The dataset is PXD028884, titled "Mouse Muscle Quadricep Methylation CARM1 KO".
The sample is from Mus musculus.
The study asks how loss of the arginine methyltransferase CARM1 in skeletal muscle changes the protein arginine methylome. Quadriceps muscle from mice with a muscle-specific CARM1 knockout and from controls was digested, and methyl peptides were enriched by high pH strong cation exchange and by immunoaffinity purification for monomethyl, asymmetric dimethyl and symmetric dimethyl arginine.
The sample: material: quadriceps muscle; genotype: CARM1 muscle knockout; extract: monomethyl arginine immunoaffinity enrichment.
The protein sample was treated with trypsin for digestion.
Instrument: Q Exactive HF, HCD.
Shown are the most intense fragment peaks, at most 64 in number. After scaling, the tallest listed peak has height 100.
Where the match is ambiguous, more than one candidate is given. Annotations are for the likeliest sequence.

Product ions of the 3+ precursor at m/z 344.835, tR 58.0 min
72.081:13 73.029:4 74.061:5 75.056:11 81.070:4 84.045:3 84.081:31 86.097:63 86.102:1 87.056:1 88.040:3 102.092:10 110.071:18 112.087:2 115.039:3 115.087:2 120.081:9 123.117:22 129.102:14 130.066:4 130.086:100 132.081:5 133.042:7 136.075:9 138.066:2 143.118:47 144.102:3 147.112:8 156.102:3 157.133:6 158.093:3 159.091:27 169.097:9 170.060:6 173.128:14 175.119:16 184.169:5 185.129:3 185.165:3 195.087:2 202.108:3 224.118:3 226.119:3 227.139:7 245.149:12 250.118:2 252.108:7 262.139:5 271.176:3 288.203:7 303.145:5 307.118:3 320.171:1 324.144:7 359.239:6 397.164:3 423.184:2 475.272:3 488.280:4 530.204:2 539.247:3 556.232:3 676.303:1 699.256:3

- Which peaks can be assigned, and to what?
  147.112 y1 +K
74.061 y1²⁺
262.139 y2 +D
539.247 y4 +NY
676.303 y5 +H
129.102 y1-H2O
130.086 y1-NH3
423.184 y6-NH3²⁺
143.118 a2
252.108 internal HN
324.144 internal WH
84.081 immonium K-NH3
86.097 immonium L/I
87.056 immonium N
88.040 immonium D
110.071 immonium H
136.075 immonium Y
159.091 immonium W

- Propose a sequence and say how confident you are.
  GIWHNYDK 95%

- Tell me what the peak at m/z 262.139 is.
  At m/z 262.139: y2, corresponding to the last 2 residues (DK), charge 1+.

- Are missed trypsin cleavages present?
  No missed sites.